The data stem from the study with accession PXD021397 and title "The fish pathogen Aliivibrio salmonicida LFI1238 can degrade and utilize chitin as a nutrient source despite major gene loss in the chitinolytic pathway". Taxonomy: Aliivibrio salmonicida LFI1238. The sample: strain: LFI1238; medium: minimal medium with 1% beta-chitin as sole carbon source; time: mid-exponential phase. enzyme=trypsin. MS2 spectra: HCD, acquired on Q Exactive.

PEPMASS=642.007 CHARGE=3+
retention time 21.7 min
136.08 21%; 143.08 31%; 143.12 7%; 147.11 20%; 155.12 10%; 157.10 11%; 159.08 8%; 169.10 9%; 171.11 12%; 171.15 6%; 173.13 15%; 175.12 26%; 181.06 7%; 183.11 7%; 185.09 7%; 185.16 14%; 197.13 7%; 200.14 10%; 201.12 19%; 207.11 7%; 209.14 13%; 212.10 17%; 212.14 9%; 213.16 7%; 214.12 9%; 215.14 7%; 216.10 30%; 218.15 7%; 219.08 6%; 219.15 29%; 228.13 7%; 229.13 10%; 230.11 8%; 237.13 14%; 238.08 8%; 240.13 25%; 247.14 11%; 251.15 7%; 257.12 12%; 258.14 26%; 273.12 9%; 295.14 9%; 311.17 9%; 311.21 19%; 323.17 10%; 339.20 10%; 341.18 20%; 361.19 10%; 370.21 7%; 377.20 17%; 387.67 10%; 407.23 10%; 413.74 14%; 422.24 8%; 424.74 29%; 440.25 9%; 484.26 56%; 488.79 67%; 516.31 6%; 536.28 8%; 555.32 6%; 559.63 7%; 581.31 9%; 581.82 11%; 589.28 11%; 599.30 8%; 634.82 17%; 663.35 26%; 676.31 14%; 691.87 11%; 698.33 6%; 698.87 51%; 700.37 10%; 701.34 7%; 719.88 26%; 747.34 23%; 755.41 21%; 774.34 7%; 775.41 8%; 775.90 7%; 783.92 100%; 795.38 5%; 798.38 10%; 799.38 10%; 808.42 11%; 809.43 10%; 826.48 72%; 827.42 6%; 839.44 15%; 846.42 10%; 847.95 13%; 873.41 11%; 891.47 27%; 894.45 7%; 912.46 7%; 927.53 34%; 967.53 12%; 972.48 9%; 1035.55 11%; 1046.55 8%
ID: AASQGLAYADFREQIRK
Certainty: very strong, 99%
Could also be: none found
Chemical formula: C84H134N26O26
Calculated mass: 1922.9963 Da
Backbone bonds with an ion: 9 of 16
From protein: Chaperone SurA (surA, B6EL50)
Position in protein: 120-136
Observed mass: 1922.999 Da
Stretches of unproven order: A9-D10, F11-R16
Matched peaks: immonium Y at 136.08, b2 at 143.08, y1 at 147.11, y3-NH3²⁺ at 200.14, b3-H2O at 212.10, b3 at 230.11, int. SQG at 273.12, int. QGLA at 370.21, y7²⁺ at 488.79, b7-H2O at 581.31, y9²⁺ at 581.82, y10²⁺ at 663.35, y11²⁺ at 698.87, y12²⁺ at 755.41, y13-NH3²⁺ at 775.41, y13²⁺ at 783.92, y14-NH3²⁺ at 839.44, y14²⁺ at 847.95, y15²⁺ at 891.47
Likely co-fragmented peptide: VGTVTPNVAQAVK, charge 2, m/z 642.37; its peaks: b2 at 157.10, b3 at 258.14, y5 at 516.31, y8 at 826.48, y9 at 927.53, b10 at 967.53